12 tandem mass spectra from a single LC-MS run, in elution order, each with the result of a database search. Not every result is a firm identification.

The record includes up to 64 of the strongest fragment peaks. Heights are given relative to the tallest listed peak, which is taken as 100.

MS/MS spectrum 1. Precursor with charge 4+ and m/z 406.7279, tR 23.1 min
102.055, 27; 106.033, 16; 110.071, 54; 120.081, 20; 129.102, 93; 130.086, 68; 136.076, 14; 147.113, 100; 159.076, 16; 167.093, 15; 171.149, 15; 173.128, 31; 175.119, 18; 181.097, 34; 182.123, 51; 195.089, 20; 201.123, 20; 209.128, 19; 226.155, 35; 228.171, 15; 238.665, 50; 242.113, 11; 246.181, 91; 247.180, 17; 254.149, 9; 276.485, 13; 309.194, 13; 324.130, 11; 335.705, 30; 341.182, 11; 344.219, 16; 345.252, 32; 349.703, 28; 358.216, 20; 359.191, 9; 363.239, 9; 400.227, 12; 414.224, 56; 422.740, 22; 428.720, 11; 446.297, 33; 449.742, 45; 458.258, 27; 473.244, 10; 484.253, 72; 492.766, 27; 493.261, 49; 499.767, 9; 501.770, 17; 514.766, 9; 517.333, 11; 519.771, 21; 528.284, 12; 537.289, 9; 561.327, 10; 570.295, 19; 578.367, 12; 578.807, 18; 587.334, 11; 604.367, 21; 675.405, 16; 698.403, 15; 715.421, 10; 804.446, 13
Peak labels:
y1 +K 147.113
y2 +V 246.181
y3 +V 345.252
y3²⁺ 173.128
y4 +T 446.297
y5 +A 517.333
y6 +S 604.367
y7 +A 675.405
y8 +E 804.446
y10²⁺ +GH 499.767
b14³⁺ 493.261
y1-H2O 129.102
y1-NH3 130.086
y2-H2O 228.171
y6-NH3 587.334
int GHE 324.130
int SATV 359.191
immonium E 102.055
immonium H 110.071
Interpretation: (cam)-KPMVLGHEASATVVK
Estimated confidence: 0.35
Competing matches: KPMVLGH(cam)EASATVVK, probability 0.25; KPM(cam)VLGHEASATVVK, probability 0.10

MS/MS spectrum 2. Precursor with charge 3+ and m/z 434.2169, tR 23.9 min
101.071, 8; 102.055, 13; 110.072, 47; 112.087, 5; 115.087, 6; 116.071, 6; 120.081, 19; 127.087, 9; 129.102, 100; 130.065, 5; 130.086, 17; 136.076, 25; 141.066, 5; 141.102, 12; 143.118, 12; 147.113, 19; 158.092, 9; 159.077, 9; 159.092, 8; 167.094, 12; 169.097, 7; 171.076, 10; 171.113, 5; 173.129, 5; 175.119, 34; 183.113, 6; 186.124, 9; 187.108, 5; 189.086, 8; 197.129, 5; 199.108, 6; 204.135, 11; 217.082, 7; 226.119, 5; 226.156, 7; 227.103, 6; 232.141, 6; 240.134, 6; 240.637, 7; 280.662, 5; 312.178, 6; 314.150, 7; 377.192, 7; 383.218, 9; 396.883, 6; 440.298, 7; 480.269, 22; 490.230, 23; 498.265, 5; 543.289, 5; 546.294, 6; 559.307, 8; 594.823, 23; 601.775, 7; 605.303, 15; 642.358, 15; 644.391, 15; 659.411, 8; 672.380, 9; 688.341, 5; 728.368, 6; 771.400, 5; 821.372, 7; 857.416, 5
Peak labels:
y1 +R 175.119
y2 +H 312.178
y3 +A 383.218
y4 +P 480.269
y4²⁺ 240.637
b2 +(cam)-RY 377.192
b4 +ID 605.303
b6 +TD 821.372
y1-NH3 158.092
b5-H2O 688.341
immonium H 110.072
immonium R-NH3 112.087
immonium Y 136.076
Interpretation: (cam)-RYIDTDPAHR
Estimated confidence: 0.55
Competing matches: RYID(cam)TDPAHR, probability 0.15

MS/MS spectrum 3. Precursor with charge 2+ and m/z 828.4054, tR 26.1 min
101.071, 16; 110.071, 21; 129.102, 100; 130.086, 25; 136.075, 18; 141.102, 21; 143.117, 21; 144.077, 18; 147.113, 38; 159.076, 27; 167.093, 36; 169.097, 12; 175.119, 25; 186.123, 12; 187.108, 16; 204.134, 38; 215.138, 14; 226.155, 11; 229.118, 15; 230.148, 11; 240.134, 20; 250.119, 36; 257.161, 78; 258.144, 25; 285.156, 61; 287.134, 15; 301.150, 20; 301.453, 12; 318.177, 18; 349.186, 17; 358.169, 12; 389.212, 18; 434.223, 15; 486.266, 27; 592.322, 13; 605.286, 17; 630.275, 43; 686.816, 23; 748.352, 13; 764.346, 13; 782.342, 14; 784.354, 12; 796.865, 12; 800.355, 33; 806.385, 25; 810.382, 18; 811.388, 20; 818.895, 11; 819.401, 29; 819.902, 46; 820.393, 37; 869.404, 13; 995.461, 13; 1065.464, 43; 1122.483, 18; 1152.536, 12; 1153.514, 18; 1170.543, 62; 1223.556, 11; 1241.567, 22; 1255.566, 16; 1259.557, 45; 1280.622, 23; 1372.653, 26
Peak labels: none
Interpretation: none found

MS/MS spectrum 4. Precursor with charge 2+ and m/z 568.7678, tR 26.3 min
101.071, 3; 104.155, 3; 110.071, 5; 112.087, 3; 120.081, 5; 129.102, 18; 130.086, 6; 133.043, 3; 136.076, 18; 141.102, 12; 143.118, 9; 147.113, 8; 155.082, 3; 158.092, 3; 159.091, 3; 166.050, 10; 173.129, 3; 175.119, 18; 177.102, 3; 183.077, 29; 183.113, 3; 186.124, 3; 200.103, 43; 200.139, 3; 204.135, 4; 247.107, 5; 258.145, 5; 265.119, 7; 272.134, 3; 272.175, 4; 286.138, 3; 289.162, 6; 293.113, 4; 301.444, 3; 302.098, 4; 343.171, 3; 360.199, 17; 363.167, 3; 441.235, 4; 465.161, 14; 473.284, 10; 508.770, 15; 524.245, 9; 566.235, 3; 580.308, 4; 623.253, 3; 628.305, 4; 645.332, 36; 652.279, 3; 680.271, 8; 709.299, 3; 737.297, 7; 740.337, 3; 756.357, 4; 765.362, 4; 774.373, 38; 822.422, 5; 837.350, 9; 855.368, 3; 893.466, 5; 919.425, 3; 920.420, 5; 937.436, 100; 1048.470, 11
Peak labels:
y1 +R 175.119
y2 +N 289.162
y3 +A 360.199
y4 +I 473.284
y5 +D(cam) 645.332
y6 +E 774.373
y7 +Y 937.436
b2 +AQ 200.103
b3 +Y 363.167
y1-NH3 158.092
y2-NH3 272.134
y3-NH3 343.171
y5-NH3 628.305
y6-H2O 756.357
y7-H2O 919.425
y8-NH3 1048.470
y8-H2O²⁺ 524.245
b2-NH3 183.077
int D(cam)I-CO 258.145
int YE-CO 265.119
int D(cam)I 286.138
int YE 293.113
int ED(cam) 302.098
int YED(cam) 465.161
immonium Q 101.071
immonium R-NH3 112.087
immonium Y 136.076
Interpretation: AQYED(cam)IANR
Estimated confidence: 0.75
Competing matches: none

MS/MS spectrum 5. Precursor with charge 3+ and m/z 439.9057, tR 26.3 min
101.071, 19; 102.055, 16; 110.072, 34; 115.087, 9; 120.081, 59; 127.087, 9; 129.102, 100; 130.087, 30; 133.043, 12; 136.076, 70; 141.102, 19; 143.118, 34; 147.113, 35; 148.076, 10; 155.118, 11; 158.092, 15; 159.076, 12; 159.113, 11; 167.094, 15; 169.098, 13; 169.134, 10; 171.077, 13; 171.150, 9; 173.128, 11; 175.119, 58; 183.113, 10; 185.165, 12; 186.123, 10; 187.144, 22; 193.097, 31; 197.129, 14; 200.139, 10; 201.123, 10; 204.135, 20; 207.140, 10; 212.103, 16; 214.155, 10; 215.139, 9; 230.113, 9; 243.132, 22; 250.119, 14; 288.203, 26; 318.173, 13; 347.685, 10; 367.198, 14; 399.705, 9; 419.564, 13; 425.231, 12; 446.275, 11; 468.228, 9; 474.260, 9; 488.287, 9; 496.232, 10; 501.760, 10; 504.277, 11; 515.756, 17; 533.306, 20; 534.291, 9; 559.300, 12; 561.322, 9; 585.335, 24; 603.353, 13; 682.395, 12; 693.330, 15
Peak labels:
y1 +R 175.119
y2 +L 288.203
y4 +AE 488.287
y5 +P 585.335
b3²⁺ +RRD(cam) 243.132
b8²⁺ 515.756
y1-NH3 158.092
b3-NH3 468.228
immonium E 102.055
immonium F 120.081
Interpretation: RRD(cam)FTPAELR
Estimated confidence: 0.45
Competing matches: (cam)-RRDFTPAELR, probability 0.25

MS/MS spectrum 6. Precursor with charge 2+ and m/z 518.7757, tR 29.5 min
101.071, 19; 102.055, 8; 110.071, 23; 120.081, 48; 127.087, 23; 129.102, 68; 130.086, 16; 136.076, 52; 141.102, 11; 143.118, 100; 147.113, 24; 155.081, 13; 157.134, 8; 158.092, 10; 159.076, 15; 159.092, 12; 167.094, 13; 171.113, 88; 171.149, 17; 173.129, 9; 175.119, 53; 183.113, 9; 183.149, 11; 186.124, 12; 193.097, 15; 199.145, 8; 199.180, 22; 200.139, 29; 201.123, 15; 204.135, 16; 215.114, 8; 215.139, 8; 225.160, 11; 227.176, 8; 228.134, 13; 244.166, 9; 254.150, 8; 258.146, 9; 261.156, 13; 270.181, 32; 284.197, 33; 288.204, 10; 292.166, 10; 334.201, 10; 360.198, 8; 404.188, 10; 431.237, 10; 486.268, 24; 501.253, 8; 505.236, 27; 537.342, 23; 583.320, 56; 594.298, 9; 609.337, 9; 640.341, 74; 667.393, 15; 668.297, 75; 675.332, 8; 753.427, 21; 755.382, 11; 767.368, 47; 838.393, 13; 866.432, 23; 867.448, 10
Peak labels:
y1 +R 175.119
y3 +GD(cam) 404.188
y4 +T 505.236
y5 +Y 668.297
y6 +V 767.368
y7 +V 866.432
b2 +GI 171.113
b3 +V 270.181
y1-NH3 158.092
a2 143.118
immonium Y 136.076
Interpretation: GIVVYTGD(cam)R
Estimated confidence: 0.75
Competing matches: none

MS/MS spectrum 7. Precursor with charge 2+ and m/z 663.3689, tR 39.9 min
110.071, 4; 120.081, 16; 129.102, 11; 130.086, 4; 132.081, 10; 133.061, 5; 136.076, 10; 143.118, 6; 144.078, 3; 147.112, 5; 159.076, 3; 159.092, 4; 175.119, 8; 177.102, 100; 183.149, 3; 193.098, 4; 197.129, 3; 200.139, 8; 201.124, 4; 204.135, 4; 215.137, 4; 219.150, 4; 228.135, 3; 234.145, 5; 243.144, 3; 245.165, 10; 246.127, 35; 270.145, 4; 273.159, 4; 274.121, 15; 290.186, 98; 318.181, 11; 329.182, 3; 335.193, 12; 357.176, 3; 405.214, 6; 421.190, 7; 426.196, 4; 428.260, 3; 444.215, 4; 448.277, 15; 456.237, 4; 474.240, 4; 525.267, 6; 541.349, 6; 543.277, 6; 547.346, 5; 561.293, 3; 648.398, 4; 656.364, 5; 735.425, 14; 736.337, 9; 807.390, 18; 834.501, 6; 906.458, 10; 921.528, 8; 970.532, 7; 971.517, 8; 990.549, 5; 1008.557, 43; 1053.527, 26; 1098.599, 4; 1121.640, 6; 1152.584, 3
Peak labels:
y1 +K 147.112
y2 +S 234.145
y3 +T 335.193
y4 +L 448.277
y5 +V 547.346
y6 +T 648.398
y7 +S 735.425
y8 +V 834.501
y9 +S 921.528
y10 +S 1008.557
y11 +L 1121.640
b2 +(cam)-FL 318.181
b3 +S 405.214
y1-H2O 129.102
y1-NH3 130.086
y10-H2O 990.549
b4-H2O 474.240
a1 177.102
a2 290.186
int LT-H2O 197.129
int LS 201.124
int LT 215.137
immonium F 120.081
Interpretation: (cam)-FLSSVSTVLTSK
Estimated confidence: 0.85
Competing matches: none
Modified residues: carbamidomethylation on the N-terminus
Formula: C59H100N14O20

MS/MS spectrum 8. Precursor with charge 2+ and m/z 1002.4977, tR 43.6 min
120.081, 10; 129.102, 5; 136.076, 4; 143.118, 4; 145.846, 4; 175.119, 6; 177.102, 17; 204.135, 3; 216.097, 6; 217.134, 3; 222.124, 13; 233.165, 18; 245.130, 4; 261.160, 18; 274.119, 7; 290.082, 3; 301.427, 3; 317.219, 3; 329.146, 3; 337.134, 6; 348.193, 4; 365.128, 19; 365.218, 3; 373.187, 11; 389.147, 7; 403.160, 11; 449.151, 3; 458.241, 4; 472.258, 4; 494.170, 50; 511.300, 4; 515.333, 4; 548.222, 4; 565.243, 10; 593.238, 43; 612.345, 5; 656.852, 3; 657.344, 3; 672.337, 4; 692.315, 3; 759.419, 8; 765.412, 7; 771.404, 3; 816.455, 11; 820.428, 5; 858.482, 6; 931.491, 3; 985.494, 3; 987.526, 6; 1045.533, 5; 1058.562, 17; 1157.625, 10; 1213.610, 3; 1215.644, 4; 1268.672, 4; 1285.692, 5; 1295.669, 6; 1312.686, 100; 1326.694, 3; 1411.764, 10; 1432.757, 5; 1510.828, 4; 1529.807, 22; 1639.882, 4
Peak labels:
y1 +R 175.119
y4 +NLL 515.333
y7 +TAE 816.455
y8 +D 931.491
y9 +N 1045.533
y11 +GL 1215.644
y12 +P 1312.686
y12²⁺ 656.852
y13 +V 1411.764
y14 +V 1510.828
y15 +E 1639.882
y15²⁺ 820.428
b2 +(cam)-FC(cam) 365.128
b3 +E 494.170
b4 +V 593.238
b5 +V 692.315
y12-NH3 1295.669
a1 177.102
a2 337.134
a4 565.243
int C(cam)E 290.082
immonium F 120.081
Interpretation: (cam)-FC(cam)EVVPGLNDTAENLLR
Estimated confidence: 0.90
Competing matches: none
Modified residues: carbamidomethylation on the N-terminus and carbamidomethylation on C2
Formula: C86H138N24O29S
Species: Equus caballus

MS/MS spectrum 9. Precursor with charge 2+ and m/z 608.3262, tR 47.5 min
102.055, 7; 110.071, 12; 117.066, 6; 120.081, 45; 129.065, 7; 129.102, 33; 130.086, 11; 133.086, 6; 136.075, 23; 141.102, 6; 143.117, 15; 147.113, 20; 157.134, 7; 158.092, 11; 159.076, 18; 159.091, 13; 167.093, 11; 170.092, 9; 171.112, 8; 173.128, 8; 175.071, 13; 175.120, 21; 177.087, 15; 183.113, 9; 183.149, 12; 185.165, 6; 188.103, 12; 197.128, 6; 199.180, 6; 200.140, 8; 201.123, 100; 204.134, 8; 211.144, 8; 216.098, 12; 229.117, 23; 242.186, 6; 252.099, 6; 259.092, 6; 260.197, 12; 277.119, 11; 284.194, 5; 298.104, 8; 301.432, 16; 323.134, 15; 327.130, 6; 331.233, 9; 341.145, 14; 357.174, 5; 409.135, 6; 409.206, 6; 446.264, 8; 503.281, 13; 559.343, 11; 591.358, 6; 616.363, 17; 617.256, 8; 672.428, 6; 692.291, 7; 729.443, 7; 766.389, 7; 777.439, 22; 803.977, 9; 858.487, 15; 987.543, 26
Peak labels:
y1 +K 147.113
y2 +L 260.197
y3 +A 331.233
y4 +D(cam) 503.281
y5 +I 616.363
y6 +I 729.443
y7 +E 858.487
y8 +E 987.543
b2 +DI 229.117
y1-H2O 129.102
y1-NH3 130.086
y2-H2O 242.186
a2 201.123
int ID(cam)A 357.174
immonium E 102.055
Interpretation: DIEEIID(cam)ALK
Estimated confidence: 0.55
Competing matches: DIEE(cam)IIDALK, probability 0.20

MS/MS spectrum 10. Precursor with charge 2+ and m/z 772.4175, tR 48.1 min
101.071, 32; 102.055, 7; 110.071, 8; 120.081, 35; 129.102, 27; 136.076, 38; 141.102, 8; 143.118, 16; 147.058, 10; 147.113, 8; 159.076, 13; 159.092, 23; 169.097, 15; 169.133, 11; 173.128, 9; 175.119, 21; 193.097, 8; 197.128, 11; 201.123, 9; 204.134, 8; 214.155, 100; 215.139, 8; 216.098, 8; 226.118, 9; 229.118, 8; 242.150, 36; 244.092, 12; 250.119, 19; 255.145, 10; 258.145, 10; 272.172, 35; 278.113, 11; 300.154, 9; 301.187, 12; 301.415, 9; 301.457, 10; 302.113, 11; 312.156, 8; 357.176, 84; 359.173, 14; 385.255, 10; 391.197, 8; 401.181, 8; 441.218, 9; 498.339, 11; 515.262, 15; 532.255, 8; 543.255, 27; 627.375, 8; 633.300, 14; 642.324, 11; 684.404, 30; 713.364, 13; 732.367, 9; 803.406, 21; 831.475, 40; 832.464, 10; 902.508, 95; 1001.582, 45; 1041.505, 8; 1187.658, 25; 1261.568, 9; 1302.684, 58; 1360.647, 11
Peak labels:
y1 +R 175.119
y2 +P 272.172
y3 +I 385.255
y4 +I 498.339
y6 +GE 684.404
y7 +F 831.475
y8 +A 902.508
y9 +V 1001.582
y10 +W 1187.658
y11 +D 1302.684
b2 +(cam)-AI 242.150
b3 +D 357.176
b4 +W 543.255
b5 +V 642.324
b6 +A 713.364
y2-NH3 255.145
a1 101.071
a2 214.155
a4 515.262
int ID-CO 201.123
int ID 229.118
int GEI 300.154
int DW 302.113
int DWV 401.181
immonium E 102.055
immonium F 120.081
immonium W 159.092
Interpretation: (cam)-AIDWVAFGEIIPR
Estimated confidence: 0.70
Competing matches: none

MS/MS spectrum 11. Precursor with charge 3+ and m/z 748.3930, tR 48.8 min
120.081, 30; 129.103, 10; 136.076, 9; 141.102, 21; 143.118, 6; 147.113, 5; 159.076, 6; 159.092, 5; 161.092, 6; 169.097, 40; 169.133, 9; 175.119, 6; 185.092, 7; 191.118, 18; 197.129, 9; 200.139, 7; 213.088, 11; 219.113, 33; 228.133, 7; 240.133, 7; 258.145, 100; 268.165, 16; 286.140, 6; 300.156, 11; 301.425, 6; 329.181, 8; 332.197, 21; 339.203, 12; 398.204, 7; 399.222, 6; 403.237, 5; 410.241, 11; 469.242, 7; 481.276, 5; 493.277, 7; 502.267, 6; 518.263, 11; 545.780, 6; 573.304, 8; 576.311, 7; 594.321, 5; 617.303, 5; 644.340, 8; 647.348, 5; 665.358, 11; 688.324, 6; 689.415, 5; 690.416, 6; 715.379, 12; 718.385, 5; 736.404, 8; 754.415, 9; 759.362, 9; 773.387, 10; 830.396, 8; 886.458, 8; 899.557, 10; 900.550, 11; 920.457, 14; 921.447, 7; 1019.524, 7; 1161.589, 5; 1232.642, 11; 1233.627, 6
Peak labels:
y2 +AA 161.092
y3 +P 258.145
y4 +A 329.181
b2 +AF 219.113
b3 +L 332.197
b4 +A 403.237
b5 +D 518.263
b8 +PSA 773.387
b9 +F 920.457
b10 +V 1019.524
b12 +AA 1161.589
b13 +A 1232.642
y3-H2O 240.133
a2 191.118
int APV 268.165
int LAD 300.156
int AAPV 339.203
int PVAAA 410.241
int PSAFV 502.267
int PSAFVA 573.304
immonium F 120.081
Interpretation: AFLADPSAFVAAAPVAAATTAAPAA
Estimated confidence: 0.99
Competing matches: none
Modified residues: none
Formula: C103H159N25O31

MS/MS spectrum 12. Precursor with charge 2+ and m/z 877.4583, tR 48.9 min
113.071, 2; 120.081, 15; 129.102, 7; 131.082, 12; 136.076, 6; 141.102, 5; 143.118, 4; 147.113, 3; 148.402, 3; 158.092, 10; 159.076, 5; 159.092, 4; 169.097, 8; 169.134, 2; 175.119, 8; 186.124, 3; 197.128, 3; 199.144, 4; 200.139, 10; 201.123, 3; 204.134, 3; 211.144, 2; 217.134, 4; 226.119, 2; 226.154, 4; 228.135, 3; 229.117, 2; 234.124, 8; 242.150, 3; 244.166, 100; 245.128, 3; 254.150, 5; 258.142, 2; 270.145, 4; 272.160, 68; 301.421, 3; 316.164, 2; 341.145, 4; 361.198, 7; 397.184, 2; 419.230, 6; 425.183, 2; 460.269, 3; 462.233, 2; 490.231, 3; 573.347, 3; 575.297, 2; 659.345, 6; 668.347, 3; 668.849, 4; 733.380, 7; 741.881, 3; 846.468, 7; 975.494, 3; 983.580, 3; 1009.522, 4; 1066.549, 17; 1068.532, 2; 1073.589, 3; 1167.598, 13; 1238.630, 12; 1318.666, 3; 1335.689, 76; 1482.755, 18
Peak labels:
y1 +R 175.119
y2 +W 361.198
y3 +V 460.269
y4 +L 573.347
y5 +C(cam) 733.380
y6 +L 846.468
y7 +Y 1009.522
y8 +G 1066.549
y9 +T 1167.598
y10 +A 1238.630
y11 +P 1335.689
y11²⁺ 668.347
y12 +F 1482.755
y12²⁺ 741.881
b1 +(cam)-T 159.076
b2 +L 272.160
b3 +F 419.230
y1-NH3 158.092
y9-H2O²⁺ 575.297
y11-NH3 1318.666
y11-H2O²⁺ 659.345
b2-H2O 254.150
a1 131.082
a2 244.166
int PA-CO 141.102
int PA 169.097
int FP-CO 217.134
int FP 245.128
int PAT 270.145
int FPA 316.164
int PATGY 490.231
immonium F 120.081
immonium Y 136.076
immonium W 159.092
y11²⁺+i 668.849
Interpretation: (cam)-TLFPATGYLC(cam)LVWR
Estimated confidence: 0.85
Competing matches: none
Modified residues: carbamidomethylation on the N-terminus and carbamidomethylation on C10
Formula: C83H124N20O20S
Species: Equus caballus

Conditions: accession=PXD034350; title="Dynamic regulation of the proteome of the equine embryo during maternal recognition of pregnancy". Sample organism: Equus caballus. The sample: material: embryo (conceptus). Protease used: trypsin. The instrument in this experiment was Q Exactive HF; ions were fragmented by HCD.